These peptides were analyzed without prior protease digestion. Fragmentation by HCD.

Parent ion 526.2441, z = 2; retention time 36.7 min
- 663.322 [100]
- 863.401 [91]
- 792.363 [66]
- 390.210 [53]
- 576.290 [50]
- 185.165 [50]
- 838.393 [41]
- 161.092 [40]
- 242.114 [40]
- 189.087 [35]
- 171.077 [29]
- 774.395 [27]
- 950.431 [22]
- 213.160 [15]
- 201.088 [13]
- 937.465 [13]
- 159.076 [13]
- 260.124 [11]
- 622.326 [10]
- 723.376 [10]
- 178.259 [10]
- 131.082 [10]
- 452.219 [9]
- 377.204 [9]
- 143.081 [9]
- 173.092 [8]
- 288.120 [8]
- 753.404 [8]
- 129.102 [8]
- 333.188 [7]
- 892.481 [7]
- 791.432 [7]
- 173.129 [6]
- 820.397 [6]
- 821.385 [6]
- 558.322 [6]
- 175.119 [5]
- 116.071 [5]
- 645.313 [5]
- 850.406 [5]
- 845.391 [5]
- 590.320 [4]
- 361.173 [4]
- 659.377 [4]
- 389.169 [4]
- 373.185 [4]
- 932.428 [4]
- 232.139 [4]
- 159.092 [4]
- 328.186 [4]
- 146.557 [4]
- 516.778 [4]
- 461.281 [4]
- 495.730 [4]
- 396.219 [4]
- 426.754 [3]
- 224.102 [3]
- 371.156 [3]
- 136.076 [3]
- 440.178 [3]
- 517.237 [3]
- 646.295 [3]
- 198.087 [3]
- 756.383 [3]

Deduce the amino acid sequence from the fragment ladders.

From precursor m/z 526.2441 and charge 2+, the neutral mass comes to 1050.474 Da.

y series, C-terminal end first, starting from the mass of water plus a proton (19.018):
y1 175.119: +156.101 = R
y2 232.139: +57.020 = G
y3 333.188: +101.049 = T
y4 390.210: +57.022 = G
y5 576.290: +186.080 = W
y6 663.322: +87.032 = S
y7 792.363: +129.041 = E
y8 863.401: +71.038 = A
y9 950.431: +87.030 = S
Going from the last y ion to the whole peptide (MH+): 101.05 = T

Take a proton (1.007) as the start and read the b series from the N-terminus:
b2 189.087: +188.080 = perhaps G + M, or S + T (order unknown)
b3 260.124: +71.037 = A
b4 389.169: +129.045 = E

The peptide matched here is TSAESWGTGR; its mass is calculated as 1050.473 Da.

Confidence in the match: 99%
Assigned peaks: 131.08 int SA-28, 159.08 int SA, 159.09 Imm-W, 161.09 a2, 171.08 b2-18, 173.09 int AE-28, 175.12 y1, 189.09 b2, 201.09 int AE, 232.14 y2, 242.11 b3-18, 260.12 b3, 288.12 int SAE, 333.19 y3, 361.17 a4, 371.16 b4-18, 373.19 y4-17, 389.17 b4, 390.21 y4, 517.24 prec-18^2, 576.29 y5, 645.31 y6-18, 646.30 y6-17, 663.32 y6, 792.36 y7, 845.39 y8-18, 863.40 y8, 932.43 y9-18, 950.43 y9